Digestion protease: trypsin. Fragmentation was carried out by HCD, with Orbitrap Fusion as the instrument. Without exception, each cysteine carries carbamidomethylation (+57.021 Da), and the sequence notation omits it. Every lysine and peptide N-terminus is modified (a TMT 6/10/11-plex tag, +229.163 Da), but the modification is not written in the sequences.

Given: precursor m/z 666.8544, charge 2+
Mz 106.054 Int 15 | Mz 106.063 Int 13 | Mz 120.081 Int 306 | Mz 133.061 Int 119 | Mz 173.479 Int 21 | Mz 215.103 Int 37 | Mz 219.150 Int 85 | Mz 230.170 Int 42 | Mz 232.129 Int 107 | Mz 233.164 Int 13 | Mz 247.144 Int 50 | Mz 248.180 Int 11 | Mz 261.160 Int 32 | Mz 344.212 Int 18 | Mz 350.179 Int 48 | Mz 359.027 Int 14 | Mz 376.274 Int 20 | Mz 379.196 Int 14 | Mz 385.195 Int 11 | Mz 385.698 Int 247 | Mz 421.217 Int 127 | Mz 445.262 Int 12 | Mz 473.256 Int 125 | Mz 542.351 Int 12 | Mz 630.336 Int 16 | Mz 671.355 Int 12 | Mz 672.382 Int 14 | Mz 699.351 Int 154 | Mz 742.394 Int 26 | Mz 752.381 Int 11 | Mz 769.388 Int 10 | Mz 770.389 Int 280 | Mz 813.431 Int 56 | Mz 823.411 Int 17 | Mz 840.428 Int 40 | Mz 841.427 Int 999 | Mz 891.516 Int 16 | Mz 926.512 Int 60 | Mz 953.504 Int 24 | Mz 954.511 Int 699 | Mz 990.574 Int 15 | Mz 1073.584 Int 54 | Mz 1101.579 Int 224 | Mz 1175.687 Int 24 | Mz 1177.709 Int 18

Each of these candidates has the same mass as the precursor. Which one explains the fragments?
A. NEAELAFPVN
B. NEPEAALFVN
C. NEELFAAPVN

NEPEAALFVN, listed as B. Per candidate, the matched b and y ions number 5 for A, 10 for B and 5 for C.

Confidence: almost certain
Labelled peaks:
F immonium 120.081
y1 133.061
y2-NH3 215.103
internal FV-CO 219.150
tag ion 230.170
y2 232.129
internal LF-CO 233.164
internal FV 247.144
internal LF 261.160
b1 344.212
y3 379.196
a2 445.262
b2 473.256
a4 671.355
b4 699.351
a5 742.394
b5-H2O 752.381
b5 770.389
a6 813.431
b6-H2O 823.411
b6 841.427
a7 926.512
b7 954.511
a8 1073.584
b8 1101.579